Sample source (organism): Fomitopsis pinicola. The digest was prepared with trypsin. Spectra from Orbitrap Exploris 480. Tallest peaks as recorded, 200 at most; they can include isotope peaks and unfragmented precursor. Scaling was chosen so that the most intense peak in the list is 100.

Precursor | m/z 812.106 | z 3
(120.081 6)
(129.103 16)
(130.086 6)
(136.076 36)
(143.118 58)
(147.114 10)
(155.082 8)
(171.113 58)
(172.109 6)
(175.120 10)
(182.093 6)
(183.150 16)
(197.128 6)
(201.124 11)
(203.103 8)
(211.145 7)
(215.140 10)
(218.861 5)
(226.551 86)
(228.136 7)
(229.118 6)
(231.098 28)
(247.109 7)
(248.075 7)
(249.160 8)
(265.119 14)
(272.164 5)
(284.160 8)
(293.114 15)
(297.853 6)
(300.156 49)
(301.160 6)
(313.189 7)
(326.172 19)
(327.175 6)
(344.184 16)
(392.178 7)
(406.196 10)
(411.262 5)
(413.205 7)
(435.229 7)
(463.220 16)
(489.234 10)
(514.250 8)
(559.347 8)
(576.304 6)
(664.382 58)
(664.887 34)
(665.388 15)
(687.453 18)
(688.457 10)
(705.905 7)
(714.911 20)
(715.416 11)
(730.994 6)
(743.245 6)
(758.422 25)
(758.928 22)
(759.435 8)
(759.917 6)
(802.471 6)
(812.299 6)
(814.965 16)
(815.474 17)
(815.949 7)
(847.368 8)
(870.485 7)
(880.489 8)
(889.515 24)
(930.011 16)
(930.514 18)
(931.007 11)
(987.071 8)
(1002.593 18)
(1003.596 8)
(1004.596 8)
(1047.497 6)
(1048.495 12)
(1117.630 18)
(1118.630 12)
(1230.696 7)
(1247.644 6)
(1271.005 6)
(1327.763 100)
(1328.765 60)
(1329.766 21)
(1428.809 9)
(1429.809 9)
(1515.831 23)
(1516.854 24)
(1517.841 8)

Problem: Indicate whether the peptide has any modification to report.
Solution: No, there is none to report.

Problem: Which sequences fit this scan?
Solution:
1. AVEYLTEISTPIDLSDKSALLR (prob. 99%)

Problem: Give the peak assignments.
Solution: 175.120 -> y1, 687.453 -> y6, 802.471 -> y7, 889.515 -> y8, 1002.593 -> y9, 1117.630 -> y10, 1230.696 -> y11, 1327.763 -> y12, 664.382 -> y12++, 1428.809 -> y13, 714.911 -> y13++, 1515.831 -> y14, 758.422 -> y14++, 814.965 -> y15++, 930.011 -> y17++, 171.113 -> b2, 300.156 -> b3, 463.220 -> b4, 576.304 -> b5, 705.905 -> y13-H2O++, 870.485 -> y16-H2O++, 143.118 -> a2, 272.164 -> a3, 183.150 -> int(PI-CO), 197.128 -> int(LT-H2O), 201.124 -> int(IS), 203.103 -> int(TE-CO), 211.145 -> int(PI), 215.140 -> int(LT), 229.118 -> int(VE), 231.098 -> int(TE), 265.119 -> int(EY-CO), 293.114 -> int(EY), 326.172 -> int(PID), 344.184 -> int(LTE), 406.196 -> int(EYL), 136.076 -> imm. Y, 301.160 -> b3 13C, 327.175 -> int(PID) 13C, 664.887 -> y12++ 13C, 665.388 -> y12++ 13C2, 688.457 -> y6 13C, 715.416 -> y13++ 13C, 758.928 -> y14++ 13C, 759.435 -> y14++ 13C2, 930.514 -> y17++ 13C, 931.007 -> y17++ 13C2, 1003.596 -> y9 13C, 1004.596 -> y9 13C2, 1118.630 -> y10 13C, 1328.765 -> y12 13C, 1329.766 -> y12 13C2, 1429.809 -> y13 13C

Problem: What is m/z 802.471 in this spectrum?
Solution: m/z 802.471 represents y7, namely the last 7 residues (DKSALLR), charge 1+.

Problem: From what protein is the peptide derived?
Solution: T-complex protein 1 subunit delta (DAEQUDRAFT_724274, A0A165RZ13, Daedalea quercina), residues 139 to 160; it is shared, with other genes numbering 1.

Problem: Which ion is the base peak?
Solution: mz=1327.763; ion=y12; description=the last 12 residues (PIDLSDKSALLR), charge 1+

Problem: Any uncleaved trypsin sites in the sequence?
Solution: 1 found, after K17.